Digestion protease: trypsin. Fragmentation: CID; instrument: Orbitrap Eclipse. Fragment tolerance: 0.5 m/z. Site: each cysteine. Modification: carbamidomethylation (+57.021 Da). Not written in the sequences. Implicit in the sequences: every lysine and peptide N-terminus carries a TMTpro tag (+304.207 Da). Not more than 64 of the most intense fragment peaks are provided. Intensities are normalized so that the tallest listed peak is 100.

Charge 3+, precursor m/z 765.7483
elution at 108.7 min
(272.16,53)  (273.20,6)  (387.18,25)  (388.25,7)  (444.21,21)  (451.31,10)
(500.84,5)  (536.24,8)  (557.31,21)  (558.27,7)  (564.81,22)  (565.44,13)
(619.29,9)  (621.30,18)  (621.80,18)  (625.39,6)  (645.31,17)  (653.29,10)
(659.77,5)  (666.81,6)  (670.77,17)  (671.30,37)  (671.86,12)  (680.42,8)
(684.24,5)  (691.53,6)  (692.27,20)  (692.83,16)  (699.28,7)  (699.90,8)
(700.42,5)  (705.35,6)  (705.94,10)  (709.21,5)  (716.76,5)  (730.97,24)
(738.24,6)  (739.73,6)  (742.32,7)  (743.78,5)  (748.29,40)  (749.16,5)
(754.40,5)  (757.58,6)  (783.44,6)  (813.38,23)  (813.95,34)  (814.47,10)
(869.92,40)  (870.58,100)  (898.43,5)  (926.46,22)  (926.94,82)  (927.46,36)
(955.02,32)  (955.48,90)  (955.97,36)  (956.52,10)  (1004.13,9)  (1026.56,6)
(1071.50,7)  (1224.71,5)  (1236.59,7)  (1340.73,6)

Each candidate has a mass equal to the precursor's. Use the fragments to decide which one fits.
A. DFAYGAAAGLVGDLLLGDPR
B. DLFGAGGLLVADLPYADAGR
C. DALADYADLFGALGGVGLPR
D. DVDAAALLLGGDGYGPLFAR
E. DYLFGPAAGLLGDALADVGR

DFAYGAAAGLVGDLLLGDPR, candidate A. Match counts for b and y ions: 13 for A, 2 for B, 2 for C, 1 for D and 0 for E.

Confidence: very high, 99%
Peak labels:
y(2)	272.16
y(3)	387.18
y(3)+i	388.25
y(4)	444.21
y(5)	557.31
y(5)+i	558.27
b(9)²⁺	564.81
b(10)²⁺	621.30
y(6)-NH3	653.29
b(11)²⁺	671.30
b(12)²⁺	699.28
y(16)²⁺	748.29
y(7)	783.44
b(14)²⁺	813.38
b(15)²⁺	869.92
y(8)	898.43
b(16)²⁺	926.94
b(17)²⁺	955.02
y(9)	955.48
b(8)	1071.50
y(12)	1224.71
b(11)	1340.73